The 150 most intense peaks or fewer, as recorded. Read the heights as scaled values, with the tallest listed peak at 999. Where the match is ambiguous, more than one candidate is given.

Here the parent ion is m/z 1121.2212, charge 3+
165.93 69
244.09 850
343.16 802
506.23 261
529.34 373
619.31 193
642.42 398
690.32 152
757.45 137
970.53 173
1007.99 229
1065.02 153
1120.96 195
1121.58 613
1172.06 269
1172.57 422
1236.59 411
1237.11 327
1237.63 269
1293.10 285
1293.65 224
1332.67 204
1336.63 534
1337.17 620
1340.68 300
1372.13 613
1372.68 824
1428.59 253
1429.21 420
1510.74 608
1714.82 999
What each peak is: b2 = 244.09; b3 = 343.16; b4 = 506.23; y5 = 529.34; b5 = 619.31; y6 = 642.42; y7 = 757.45; y19^2 = 1065.02; y21^2 = 1172.06; y22^2 = 1236.59; y24^2 = 1336.63; y15 = 1714.82
Putative peptide: DQVYLASLETLDNGKPYSM(ox)SYNVDLPTAIK [90%]
Modified residues: oxidation on M19; Molecular formula: C149H233N35O51S; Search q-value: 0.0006; Measured neutral mass: 3360.642 Da; Order not shown by the fragments: D1-Q2, S7-L8, T10-L11, D12-K15, P16-V23, P26-K30

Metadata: Organism(s): Drosophila melanogaster. Conditions of this sample: strain: S2 cells; material: nuclear extract; extract: immunoprecipitation eluate. Protease for the digest: trypsin. The mass spectrometer used for acquisition was Orbitrap Fusion Lumos.